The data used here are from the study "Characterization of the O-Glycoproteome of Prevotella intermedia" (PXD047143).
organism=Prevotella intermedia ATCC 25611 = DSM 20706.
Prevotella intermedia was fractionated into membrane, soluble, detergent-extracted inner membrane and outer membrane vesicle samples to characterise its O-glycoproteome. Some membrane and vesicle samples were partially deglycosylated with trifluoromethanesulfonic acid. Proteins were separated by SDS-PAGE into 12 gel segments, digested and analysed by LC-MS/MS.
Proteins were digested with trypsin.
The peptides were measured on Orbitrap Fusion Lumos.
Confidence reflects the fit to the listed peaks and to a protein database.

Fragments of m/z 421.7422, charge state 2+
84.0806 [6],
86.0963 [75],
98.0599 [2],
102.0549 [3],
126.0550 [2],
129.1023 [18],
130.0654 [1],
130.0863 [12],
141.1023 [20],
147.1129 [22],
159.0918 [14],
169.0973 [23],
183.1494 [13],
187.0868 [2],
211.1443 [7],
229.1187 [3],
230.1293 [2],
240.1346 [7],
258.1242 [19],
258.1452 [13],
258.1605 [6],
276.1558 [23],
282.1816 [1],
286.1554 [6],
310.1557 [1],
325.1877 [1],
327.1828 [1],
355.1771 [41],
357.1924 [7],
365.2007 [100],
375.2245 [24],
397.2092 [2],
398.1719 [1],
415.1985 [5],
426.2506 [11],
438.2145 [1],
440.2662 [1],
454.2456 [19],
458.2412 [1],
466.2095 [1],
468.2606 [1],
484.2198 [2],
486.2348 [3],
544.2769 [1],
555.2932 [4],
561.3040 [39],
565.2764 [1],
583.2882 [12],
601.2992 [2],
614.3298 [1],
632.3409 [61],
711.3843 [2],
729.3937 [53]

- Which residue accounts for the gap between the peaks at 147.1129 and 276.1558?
  Spacing 129.0429 -> glutamate (E), residue mass 129.0426.

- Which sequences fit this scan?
  LPAWVEK
Posterior probability: 99%
Other candidates: none in contention

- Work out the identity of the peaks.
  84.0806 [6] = immonium K-17,
86.0963 [75] = immonium L/I,
98.0599 [2] = ?,
102.0549 [3] = immonium E,
126.0550 [2] = ?,
129.1023 [18] = y1-18,
130.0654 [1] = ?,
130.0863 [12] = y1-17,
141.1023 [20] = internal-PA-28,
147.1129 [22] = y1,
159.0918 [14] = immonium W,
169.0973 [23] = internal-PA,
183.1494 [13] = a2,
187.0868 [2] = ?,
211.1443 [7] = b2,
229.1187 [3] = internal-VE,
230.1293 [2] = internal-AW-28,
240.1346 [7] = ?,
258.1242 [19] = internal-AW,
258.1452 [13] = y2-18,
258.1605 [6] = internal-WV-28,
276.1558 [23] = y2,
282.1816 [1] = b3,
286.1554 [6] = internal-WV,
310.1557 [1] = ?,
325.1877 [1] = ?,
327.1828 [1] = ?,
355.1771 [41] = internal-PAW,
357.1924 [7] = internal-AWV,
365.2007 [100] = y6^2,
375.2245 [24] = y3,
397.2092 [2] = ?,
398.1719 [1] = ?,
415.1985 [5] = internal-WVE,
426.2506 [11] = ?,
438.2145 [1] = ?,
440.2662 [1] = a4,
454.2456 [19] = internal-PAWV,
458.2412 [1] = ?,
466.2095 [1] = ?,
468.2606 [1] = b4,
484.2198 [2] = ?,
486.2348 [3] = internal-AWVE,
544.2769 [1] = y4-17,
555.2932 [4] = ?,
561.3040 [39] = y4,
565.2764 [1] = ?,
583.2882 [12] = internal-PAWVE,
601.2992 [2] = ?,
614.3298 [1] = y5-18,
632.3409 [61] = y5,
711.3843 [2] = y6-18,
729.3937 [53] = y6

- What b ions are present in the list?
  b2, b3 and b4.

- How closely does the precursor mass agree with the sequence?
  m/z (calc) = 421.7422; error = +0.1 ppm.

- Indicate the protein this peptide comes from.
  Alkaline phosphatase family protein (CTI16_11080, A0AAJ3V8Y9), residues 189 to 195 (other genes whose proteins hold it: 7).